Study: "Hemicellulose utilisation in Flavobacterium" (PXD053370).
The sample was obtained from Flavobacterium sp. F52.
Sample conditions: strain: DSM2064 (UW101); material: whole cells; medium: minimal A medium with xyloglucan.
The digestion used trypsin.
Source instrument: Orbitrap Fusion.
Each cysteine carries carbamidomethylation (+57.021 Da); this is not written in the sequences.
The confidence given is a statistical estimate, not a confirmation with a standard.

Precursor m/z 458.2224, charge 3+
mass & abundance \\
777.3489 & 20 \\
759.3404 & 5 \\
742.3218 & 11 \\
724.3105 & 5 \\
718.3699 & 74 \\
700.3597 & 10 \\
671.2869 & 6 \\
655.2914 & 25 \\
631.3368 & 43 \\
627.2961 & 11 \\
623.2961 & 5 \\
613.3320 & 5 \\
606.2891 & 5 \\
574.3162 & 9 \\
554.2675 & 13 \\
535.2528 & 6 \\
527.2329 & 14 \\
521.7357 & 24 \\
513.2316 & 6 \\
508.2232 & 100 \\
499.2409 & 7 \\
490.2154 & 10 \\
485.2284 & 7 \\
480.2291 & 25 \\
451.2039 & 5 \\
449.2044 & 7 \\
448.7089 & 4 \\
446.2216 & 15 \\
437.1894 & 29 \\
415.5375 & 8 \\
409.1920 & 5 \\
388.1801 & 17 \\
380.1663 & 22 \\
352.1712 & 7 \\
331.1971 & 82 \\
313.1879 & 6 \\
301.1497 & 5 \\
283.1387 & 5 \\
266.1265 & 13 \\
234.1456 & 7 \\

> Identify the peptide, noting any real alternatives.
GAHGGGAFSGKDPSK
Estimated confidence: 0.99

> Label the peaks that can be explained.
y2 = 234.15, b3 = 266.13, int. GKD = 301.15, y3-H2O = 313.19, y3 = 331.20, a5 = 352.17, b5 = 380.17, int. SGKD = 388.18, a6 = 409.19, y13+++ = 415.54, b6 = 437.19, y4 = 446.22, a7 = 480.23, b7-H2O = 490.22, b7 = 508.22, b12++ = 521.74, y12++ = 554.27, y5 = 574.32, y6-H2O = 613.33, a8 = 627.30, y6 = 631.34, b8 = 655.29, y7-H2O = 700.36, y7 = 718.37, b9-H2O = 724.31, b9 = 742.32